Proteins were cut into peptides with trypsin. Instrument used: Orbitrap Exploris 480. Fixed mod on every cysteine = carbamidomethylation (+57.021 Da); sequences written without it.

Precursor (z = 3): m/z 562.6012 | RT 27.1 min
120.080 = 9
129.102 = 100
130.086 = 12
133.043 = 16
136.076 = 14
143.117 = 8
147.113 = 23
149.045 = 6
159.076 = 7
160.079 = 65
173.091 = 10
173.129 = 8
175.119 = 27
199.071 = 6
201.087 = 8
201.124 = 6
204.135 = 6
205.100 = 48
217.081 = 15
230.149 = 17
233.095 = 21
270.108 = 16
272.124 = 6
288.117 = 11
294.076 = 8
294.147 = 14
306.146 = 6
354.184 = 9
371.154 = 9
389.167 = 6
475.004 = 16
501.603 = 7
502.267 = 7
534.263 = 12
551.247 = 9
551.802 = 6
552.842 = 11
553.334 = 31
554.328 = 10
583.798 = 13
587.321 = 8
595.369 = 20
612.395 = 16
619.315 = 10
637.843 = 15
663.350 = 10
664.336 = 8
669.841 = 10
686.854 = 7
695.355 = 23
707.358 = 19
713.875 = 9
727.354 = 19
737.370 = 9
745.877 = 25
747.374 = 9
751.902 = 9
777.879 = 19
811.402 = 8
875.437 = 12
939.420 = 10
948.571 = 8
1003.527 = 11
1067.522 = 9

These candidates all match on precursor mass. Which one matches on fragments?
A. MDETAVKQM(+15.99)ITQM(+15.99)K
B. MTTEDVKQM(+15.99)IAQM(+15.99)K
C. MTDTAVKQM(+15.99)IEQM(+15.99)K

Option C.

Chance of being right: 0.99
Peaks accounted for: 129.102 is y1-H2O, 130.086 is y1-NH3, 147.113 is y1, 205.100 is a2, 230.149 is y2-CH4SO, 233.095 is b2, 270.108 is internal DTA-H2O, 288.117 is internal DTA, 294.147 is y2, 389.167 is internal TDTA, 502.267 is y8-CH4SO++, 534.263 is y8++, 551.247 is y4, 551.802 is y9-CH4SO++, 583.798 is y9++, 587.321 is y10-CH4SO++, 619.315 is y10++, 637.843 is y11-CH4SO++, 664.336 is y5, 669.841 is y11++, 695.355 is y12-CH4SO++, 727.354 is y12++, 745.877 is y13-CH4SO++, 747.374 is b7, 777.879 is y13++, 875.437 is b8, 939.420 is y7, 1003.527 is y8-CH4SO, 1067.522 is y8